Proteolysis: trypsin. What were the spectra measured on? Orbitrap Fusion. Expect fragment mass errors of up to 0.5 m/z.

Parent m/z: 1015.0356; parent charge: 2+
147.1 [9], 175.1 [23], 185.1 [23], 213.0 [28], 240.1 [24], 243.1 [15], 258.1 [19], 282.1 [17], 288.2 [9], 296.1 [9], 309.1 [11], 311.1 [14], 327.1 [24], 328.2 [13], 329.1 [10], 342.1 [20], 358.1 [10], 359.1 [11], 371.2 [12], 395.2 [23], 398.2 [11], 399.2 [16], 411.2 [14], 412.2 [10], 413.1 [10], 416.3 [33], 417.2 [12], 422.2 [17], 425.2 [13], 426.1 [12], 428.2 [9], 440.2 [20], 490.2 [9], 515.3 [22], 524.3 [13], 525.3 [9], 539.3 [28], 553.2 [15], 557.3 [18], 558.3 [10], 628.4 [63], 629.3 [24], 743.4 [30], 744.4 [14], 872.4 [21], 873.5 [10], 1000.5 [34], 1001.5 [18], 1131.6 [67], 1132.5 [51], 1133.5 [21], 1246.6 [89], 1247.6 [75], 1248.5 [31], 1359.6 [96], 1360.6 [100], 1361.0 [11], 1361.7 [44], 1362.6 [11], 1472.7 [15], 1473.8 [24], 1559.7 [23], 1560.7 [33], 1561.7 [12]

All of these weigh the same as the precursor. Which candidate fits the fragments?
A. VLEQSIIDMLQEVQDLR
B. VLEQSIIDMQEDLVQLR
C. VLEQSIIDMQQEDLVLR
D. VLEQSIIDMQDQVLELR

Select B (VLEQSIIDMQEDLVQLR). b and y ions matched: 11 for A, 16 for B, 13 for C and 14 for D.

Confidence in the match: high, 99%
What each peak is:
mz,ion
1360.6,y11 iso1
1359.6,y11
1246.6,y10
1247.6,y10 iso1
1131.6,y9
628.4,y5
1132.5,y9 iso1
1000.5,y8
416.3,y3
743.4,y6
539.3,b5-H2O
213.0,b2
629.3,y5 iso1
1559.7,y13
185.1,a2
175.1,y1
515.3,y4
872.4,y7
342.1,b3
1001.5,y8 iso1
557.3,b5
399.2,y3-NH3
1472.7,y12
744.4,y6 iso1
417.2,y3 iso1
398.2,y3-H2O
873.5,y7 iso1
288.2,y2